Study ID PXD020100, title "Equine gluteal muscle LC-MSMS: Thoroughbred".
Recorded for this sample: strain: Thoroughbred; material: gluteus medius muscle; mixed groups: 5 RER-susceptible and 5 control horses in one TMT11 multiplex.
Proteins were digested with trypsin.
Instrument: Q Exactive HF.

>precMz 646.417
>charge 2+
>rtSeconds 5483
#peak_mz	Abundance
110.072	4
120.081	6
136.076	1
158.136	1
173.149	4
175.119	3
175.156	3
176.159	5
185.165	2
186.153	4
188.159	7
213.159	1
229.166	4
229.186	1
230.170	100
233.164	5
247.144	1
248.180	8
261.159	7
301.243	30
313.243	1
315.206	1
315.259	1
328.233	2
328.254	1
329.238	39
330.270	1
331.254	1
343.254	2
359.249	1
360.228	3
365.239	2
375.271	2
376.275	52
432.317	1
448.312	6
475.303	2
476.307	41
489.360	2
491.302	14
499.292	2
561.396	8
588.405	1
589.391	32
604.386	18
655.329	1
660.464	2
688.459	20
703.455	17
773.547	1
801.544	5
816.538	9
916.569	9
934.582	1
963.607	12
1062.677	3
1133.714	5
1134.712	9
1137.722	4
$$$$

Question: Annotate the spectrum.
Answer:
120.081 imm. F
185.165 IV-CO internal
213.159 IV internal
230.170 cleaved tag
233.164 FI-CO internal
261.159 FI internal
301.243 a1
329.238 b1
359.249 y1-NH3
360.228 FIV internal
376.275 y1
448.312 a2
476.307 b2
491.302 y2
561.396 a3
589.391 b3
604.386 y3
660.464 a4
688.459 b4
703.455 y4
773.547 a5
801.544 b5
816.538 y5
916.569 b6
963.607 y6

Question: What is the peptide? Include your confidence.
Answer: {"[+229.1629]-VFIVIDK[+229.1629]": "confident, 99%"}

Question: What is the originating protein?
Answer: Titin (TTN, A0A5F5PKC5), residues 2260 to 2266.